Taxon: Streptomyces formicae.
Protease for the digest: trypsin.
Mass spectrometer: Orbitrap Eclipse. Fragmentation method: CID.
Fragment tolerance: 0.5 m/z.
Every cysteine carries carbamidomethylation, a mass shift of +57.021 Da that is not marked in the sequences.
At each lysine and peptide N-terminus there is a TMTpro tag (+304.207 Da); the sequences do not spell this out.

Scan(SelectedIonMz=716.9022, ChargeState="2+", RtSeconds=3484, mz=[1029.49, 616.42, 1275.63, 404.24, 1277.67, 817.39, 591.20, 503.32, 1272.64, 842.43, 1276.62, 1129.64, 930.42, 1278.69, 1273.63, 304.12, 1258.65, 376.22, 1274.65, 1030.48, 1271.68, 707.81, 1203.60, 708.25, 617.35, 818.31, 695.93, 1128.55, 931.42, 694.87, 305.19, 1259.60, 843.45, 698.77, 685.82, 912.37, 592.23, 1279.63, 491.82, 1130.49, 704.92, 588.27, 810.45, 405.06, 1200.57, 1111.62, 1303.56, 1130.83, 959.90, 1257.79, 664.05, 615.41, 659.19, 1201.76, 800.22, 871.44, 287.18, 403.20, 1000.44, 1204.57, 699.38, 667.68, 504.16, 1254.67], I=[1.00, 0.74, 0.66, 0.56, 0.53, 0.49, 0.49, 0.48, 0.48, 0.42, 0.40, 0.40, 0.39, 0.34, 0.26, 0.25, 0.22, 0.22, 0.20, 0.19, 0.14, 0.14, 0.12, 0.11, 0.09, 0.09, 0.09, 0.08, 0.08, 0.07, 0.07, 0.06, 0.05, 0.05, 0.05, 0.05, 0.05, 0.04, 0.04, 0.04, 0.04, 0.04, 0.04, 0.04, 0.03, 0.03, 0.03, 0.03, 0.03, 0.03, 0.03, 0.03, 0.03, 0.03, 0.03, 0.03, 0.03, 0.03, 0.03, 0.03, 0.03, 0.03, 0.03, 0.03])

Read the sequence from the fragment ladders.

The precursor, m/z 716.9022 with charge state 2+, has neutral mass 1431.790 Da.

y-ion ladder, read starting at the C-terminus, from H2O plus a proton (19.018):
y2 304.12: +285.10 = a gap that fits E + R, or V + W (order open)
y ion 591.20: +287.08 = a gap that fits M + R, or T + W (order open)
y ion 817.39: +226.19 = a gap that fits E + P, or L/I + L/I (order open)
y ion 930.42: +113.03 = L/I
y ion 1029.49: +99.07 = V
Last y -> MH+ (whole peptide): 403.31 = V with the terminal +304.21

b series, reading in from the N-terminus, initial value a proton (1.007):
b1 404.24: +403.23 = V with the terminal +304.21
b2 503.32: +99.08 = V
b3 616.42: +113.10 = L/I
b5 842.43: +226.01 = a gap that fits E + P, or L/I + L/I (order open)
b7 1000.44: +158.01 = a gap that fits A + S, or G + T (order open)
b8 1129.64: +129.20 = E
b9 1258.65: +129.01 = E
Spacing between the final b ion and MH+ minus water: 156.14 = R

That gives VVL(226.01 Da)(158.01 Da)EER; these steps do not settle the rest. L stands for leucine or isoleucine, which have the same mass.

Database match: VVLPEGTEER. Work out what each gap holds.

226.01 = PE (calculated 226.095)
158.01 = GT (calculated 158.069)
Its calculated mass is 1431.789 Da, and the precursor gives 1431.790.

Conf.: confident, 99%
Peak labels: y2+ = 304.12, a1+ = 376.22, b1+ = 404.24, b1+ M+1 = 405.06, b2+ = 503.32, b2+ M+1 = 504.16, y5+ = 591.20, y5+ M+1 = 592.23, b3+ = 616.42, b3+ M+1 = 617.35, precursor-H2O++ = 707.81, y7-NH3+ = 800.22, y7+ = 817.39, y7+ M+1 = 818.31, b5+ = 842.43, b5+ M+1 = 843.45, y8-H2O+ = 912.37, y8+ = 930.42, y8+ M+1 = 931.42, b7+ = 1000.44, y9+ = 1029.49, y9+ M+1 = 1030.48, b8-H2O+ = 1111.62, b8+ = 1129.64, b8+ M+1 = 1130.49, b9+ = 1258.65, b9+ M+1 = 1259.60